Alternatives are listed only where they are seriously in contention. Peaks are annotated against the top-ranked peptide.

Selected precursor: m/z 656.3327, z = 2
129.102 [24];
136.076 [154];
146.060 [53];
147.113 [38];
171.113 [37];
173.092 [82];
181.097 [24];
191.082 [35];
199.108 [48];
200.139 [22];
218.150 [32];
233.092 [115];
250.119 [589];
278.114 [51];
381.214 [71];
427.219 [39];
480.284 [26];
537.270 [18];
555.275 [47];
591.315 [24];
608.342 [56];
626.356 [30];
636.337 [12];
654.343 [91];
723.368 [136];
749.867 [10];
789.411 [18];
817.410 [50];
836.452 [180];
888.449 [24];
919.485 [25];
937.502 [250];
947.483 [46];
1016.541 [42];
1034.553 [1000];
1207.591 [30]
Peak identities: y1+ +K (147.113), y2+ +A (218.150), y3+ +Y (381.214), y4+ +V (480.284), y5+ +Q (608.342), y6+ +D (723.368), y7+ +L (836.452), y8+ +T (937.502), y9+ +P (1034.553), b2+ +NY (278.114), y1-H2O+ (129.102), y2-H2O+ (200.139), y5-NH3+ (591.315), y8-H2O+ (919.485), y9-H2O+ (1016.541), a2+ (250.119), internal PT-CO (171.113), internal PT-H2O (181.097), internal PT (199.108), internal PTLD (427.219), internal PTLDQ (555.275), internal PTLDQV (654.343), Imm-Y (136.076)
Top candidate: NYPTLDQVYAK (confident, 99%)
Modified residues: none
Error: +0.1 ppm

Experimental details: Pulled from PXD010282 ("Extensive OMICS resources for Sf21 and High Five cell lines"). The study covers Spodoptera frugiperda and Trichoplusia ni. The sample: strain: High Five; material: cells; extract: tryptic peptides, high pH reversed-phase prefractionated; method: MaxQuant Andromeda peak list, HCD FTMS. Enzymatic digestion was performed using trypsin. Processing: isotope clusters collapsed and converted to charge 1; other peaks left as measured.